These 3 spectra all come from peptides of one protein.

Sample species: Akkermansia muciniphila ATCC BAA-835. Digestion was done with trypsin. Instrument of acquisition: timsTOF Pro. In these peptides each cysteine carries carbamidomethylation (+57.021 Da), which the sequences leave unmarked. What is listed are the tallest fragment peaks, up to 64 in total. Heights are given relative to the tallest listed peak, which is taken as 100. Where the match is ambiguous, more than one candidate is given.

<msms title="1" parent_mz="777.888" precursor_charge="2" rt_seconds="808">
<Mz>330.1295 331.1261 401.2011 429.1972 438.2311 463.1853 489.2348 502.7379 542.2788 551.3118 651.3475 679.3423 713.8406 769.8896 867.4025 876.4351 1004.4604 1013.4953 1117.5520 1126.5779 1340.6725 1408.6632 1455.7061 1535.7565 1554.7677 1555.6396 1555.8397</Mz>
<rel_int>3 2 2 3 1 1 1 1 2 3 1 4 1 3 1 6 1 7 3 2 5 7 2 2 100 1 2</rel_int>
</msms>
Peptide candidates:
1. VDDVIHGMHIYQK (prob. 99%)
Ion assignments:
330.1295  b3
401.2011  a4
429.1972  b4
438.2311  y3
463.1853  internal HGMH
502.7379  b9^2
542.2788  b5
551.3118  y4
651.3475  a6
679.3423  b6
867.4025  b8
876.4351  y7
1004.4604  b9
1013.4953  y8
1117.5520  b10
1126.5779  y9
1340.6725  y11
1408.6632  b12
1455.7061  y12
1554.7677  prec

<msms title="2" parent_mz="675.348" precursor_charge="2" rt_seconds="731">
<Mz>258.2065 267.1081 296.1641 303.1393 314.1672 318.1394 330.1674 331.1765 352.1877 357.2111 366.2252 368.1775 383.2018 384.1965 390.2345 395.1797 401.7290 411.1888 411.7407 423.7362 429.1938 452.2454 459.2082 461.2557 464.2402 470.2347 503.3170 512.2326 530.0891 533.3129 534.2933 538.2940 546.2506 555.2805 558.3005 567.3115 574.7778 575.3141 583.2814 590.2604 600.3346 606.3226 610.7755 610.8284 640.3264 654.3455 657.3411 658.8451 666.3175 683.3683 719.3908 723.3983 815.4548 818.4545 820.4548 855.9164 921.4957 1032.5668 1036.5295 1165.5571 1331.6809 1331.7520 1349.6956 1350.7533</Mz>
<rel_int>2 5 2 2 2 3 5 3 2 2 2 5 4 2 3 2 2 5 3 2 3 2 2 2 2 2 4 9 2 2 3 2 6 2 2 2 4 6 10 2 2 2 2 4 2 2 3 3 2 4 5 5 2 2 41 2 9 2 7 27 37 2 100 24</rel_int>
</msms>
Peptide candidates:
1. EALDTPGYLDKK (prob. 99%)
Ion assignments:
296.1641  b3-H2O
314.1672  b3
330.1674  internal LDT
357.2111  internal LDK
390.2345  y3
401.7290  y7-H2O^2
411.1888  b4-H2O
429.1938  b4
452.2454  y8-H2O^2
461.2557  y8^2
503.3170  y4
512.2326  b5-H2O
546.2506  internal PGYLD
575.3141  y10^2
610.8284  y11^2
666.3175  b7-H2O
723.3983  y6
820.4548  y7
921.4957  y8
1036.5295  y9
1349.6956  prec

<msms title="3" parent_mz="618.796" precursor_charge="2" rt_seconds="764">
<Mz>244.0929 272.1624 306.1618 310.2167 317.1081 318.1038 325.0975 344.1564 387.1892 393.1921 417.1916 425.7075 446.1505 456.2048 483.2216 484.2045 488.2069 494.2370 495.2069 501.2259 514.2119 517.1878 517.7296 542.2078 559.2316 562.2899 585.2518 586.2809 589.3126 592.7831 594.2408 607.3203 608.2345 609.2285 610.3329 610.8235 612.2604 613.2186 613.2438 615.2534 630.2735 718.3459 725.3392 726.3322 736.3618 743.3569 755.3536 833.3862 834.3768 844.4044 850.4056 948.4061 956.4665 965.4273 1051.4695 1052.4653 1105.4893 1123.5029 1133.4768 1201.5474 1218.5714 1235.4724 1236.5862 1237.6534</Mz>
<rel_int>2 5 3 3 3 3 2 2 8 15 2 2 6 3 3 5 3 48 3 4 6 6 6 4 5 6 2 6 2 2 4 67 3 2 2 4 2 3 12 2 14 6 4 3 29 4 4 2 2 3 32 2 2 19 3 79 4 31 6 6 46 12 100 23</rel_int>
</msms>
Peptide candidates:
1. LASDNELTSMR (prob. 99%)
Ion assignments:
244.0929  internal NE
272.1624  b3
306.1618  y2
317.1081  internal SDN
387.1892  b4
393.1921  y3
417.1916  y7-NH3^2
425.7075  y7^2
446.1505  internal SDNE
483.2216  y8^2
484.2045  b5-NH3
494.2370  y4
501.2259  b5
517.7296  y9-H2O^2
589.3126  y5-H2O
607.3203  y5
612.2604  b6-H2O
613.2438  b6-NH3
630.2735  b6
718.3459  y6-H2O
725.3392  b7-H2O
726.3322  b7-NH3
736.3618  y6
743.3569  b7
833.3862  y7-NH3
844.4044  b8
850.4056  y7
948.4061  y8-NH3
965.4273  y8
1052.4653  y9
1105.4893  y10-H2O
1123.5029  y10
1236.5862  prec

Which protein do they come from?
Permease YjgP/YjgQ family protein (Amuc_0318, B2UMV4).

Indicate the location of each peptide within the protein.
LASDNELTSMR (81-91), VDDVIHGMHIYQK (166-178), EALDTPGYLDKK (256-267).

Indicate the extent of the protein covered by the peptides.
Coverage by residue: 36 of 363 (10%).